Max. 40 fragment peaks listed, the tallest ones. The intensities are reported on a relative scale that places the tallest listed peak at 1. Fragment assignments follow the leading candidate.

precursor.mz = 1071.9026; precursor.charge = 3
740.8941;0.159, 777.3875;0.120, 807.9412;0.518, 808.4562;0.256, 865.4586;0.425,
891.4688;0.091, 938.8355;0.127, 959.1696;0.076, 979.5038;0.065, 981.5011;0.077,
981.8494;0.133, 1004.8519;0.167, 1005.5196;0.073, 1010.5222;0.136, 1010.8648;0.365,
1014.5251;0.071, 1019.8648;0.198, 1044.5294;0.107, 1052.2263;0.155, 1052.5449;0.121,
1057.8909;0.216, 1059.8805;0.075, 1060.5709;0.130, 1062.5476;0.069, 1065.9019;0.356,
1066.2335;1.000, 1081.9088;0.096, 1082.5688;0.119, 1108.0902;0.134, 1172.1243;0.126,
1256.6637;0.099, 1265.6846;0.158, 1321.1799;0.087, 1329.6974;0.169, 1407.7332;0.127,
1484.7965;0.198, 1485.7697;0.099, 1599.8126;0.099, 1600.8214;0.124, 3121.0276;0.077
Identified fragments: 807.9412 (y14(2+)); 865.4586 (y15(2+)); 979.5038 (y17(2+)); 1108.0902 (y19(2+)); 1172.1243 (y20(2+)); 1010.5222 (y27(3+)); 1256.6637 (b12); 1484.7965 (b14); 1599.8126 (b15); 1329.6974 (b25(2+)); 1407.7332 (b26(2+)); 1321.1799 (b25-NH3(2+)); 1065.9019 (prec-H2O(3+)); 1066.2335 (prec-NH3(3+)); 1010.8648 (y27(3+)+i); 1600.8214 (b15+i)
Likeliest peptide: ALSQGVESVKKEIDDSVLGQTGPYRRPQR - 90%
Mods: none | Chemical formula: C137H229N43O46 | Share of listed intensity explained: 58% | Bond coverage: 8 of 28 | Protein: Mitochondrial import inner membrane translocase subunit TIM44 (TIMM44, O43615) | Position in protein: 178-206 | Species: Homo sapiens

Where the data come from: The study covers Homo sapiens and Mus musculus. The proteins had been digested by trypsin. Instrument: Q Exactive.